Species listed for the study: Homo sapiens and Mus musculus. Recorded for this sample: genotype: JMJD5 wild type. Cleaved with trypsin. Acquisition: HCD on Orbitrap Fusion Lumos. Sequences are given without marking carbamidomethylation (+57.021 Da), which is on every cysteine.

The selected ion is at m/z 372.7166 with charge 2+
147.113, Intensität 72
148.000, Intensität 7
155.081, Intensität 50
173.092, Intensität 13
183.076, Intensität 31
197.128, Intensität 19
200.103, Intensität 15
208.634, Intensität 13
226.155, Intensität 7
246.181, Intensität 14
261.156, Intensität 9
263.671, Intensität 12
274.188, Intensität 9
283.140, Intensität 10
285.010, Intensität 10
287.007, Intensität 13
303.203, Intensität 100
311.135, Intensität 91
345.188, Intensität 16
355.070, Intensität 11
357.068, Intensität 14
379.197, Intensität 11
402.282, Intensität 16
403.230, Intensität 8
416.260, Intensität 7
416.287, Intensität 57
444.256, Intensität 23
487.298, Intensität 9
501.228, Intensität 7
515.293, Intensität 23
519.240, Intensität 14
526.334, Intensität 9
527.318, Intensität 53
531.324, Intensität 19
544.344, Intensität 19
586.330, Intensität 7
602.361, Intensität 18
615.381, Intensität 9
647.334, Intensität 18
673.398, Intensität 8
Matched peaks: y1 +K = 147.113; y2 +V = 246.181; y3 +G = 303.203; y4 +L = 416.287; y5 +Q = 544.344; y6 +A = 615.381; y5-NH3 = 527.318; b2-H2O = 183.076; b3-H2O = 311.135; a2 = 173.092; internal-AQ = 200.103
Best match: EAQLGVK
Estimated confidence: almost certain, 99%
Lower-ranked matches: -
Mods: none | Explained intensity: 54% | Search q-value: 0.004 | Neutral mass: 743.419 Da | Order not fixed by the main ion series: none